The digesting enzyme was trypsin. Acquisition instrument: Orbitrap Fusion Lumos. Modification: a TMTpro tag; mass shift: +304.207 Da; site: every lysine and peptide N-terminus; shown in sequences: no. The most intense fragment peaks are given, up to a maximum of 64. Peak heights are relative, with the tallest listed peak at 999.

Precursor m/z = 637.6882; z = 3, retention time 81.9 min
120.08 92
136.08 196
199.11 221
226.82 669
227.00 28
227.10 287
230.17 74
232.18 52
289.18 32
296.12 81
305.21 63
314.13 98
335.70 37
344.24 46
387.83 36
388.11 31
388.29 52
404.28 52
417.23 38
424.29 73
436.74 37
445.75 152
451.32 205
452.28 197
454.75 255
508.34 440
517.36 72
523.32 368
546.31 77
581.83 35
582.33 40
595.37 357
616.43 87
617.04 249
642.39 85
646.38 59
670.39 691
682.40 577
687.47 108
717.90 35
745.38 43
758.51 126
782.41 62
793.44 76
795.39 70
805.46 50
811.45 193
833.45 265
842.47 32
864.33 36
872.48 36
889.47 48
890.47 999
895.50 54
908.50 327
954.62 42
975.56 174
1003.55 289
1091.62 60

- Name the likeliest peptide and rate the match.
  FAFYGLPESSGK
Match probability: 0.99

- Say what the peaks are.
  {"b5": 890.47, "b3": 670.39, "y4": 682.40, "y2": 508.34, "b2": 523.32, "y3": 595.37, "y6": 908.50, "b6": 1003.55, "int. PE": 227.10, "b4": 833.45, "y6^2+": 454.75, "int. PE-CO": 199.11, "y1": 451.32, "b1": 452.28, "Y immonium": 136.08, "y5": 811.45, "a6": 975.56, "y6-H2O^2+": 445.75, "int. PES": 314.13, "F immonium": 120.08, "a3": 642.39, "int. PES-H2O": 296.12, "y5-H2O": 793.44, "a1": 424.29, "tag ion": 305.21, "a4": 805.46, "y3-H2O^2+": 289.18}

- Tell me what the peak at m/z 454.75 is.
  At m/z 454.75 the ion is y6^2+, which denotes the last 6 residues (PESSGK), charge 2+.

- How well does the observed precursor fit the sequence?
  The error is -0.4 ppm relative to the theoretical m/z of 637.6884.